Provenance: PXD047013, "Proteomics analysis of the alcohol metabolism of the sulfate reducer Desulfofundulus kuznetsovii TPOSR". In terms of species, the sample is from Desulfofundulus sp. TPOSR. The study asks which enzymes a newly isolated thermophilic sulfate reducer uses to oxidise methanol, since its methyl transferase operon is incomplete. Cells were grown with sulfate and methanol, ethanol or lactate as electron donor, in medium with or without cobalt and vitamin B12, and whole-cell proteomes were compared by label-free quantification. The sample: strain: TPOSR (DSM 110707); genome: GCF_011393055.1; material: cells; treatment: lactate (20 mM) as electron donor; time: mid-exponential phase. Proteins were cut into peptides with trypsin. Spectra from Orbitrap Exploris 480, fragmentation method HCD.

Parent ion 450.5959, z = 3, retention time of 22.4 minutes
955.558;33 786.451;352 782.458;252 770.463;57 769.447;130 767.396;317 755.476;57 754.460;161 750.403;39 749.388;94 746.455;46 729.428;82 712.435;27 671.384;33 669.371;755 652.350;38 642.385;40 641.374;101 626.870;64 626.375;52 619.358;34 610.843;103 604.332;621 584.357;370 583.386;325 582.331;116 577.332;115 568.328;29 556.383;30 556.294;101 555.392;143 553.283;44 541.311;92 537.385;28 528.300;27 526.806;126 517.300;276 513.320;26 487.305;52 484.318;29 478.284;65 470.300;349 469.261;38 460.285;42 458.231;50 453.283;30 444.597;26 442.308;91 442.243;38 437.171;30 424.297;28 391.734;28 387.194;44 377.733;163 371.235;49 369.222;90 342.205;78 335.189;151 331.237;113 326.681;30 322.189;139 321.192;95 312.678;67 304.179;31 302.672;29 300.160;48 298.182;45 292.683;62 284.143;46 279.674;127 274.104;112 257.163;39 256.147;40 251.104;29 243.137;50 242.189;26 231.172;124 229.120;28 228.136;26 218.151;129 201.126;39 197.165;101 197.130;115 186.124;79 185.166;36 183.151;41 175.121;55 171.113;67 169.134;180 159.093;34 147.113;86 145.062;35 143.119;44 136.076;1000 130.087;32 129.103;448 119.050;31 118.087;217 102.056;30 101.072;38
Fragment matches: 136.08 [Imm-Y] | 604.33 [y6] | 129.10 [y1-H2O] | 470.30 [b4] | 583.39 [b5] | 767.40 [y7] | 517.30 [y5] | 555.39 [a5] | 218.15 [y2] | 331.24 [y3] | 274.10 [SGE internal] | 749.39 [y7-H2O] | 442.31 [a4] | 147.11 [y1] | 729.43 [b6-NH3] | 342.21 [IEV internal] | 371.24 [b3] | 300.16 [GEL internal] | 746.46 [b6] | 460.29 [y4] | 201.13 [y2-NH3] | 130.09 [y1-NH3] | 437.17 [YSGE internal] | 453.28 [b4-NH3] | 102.06 [Imm-E] | 302.67 [y6++] | 242.19 [b2] | 444.60 [precursor-H2O+++]
Interpretation: KIEVIYSGELAK
Confidence: near certain
Chemical formula: C62H104N14O19; Monoisotopic mass: 1348.7602 Da; Mass error: +4.2 ppm; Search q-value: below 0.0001; Order not fixed by the main ion series: K1-I2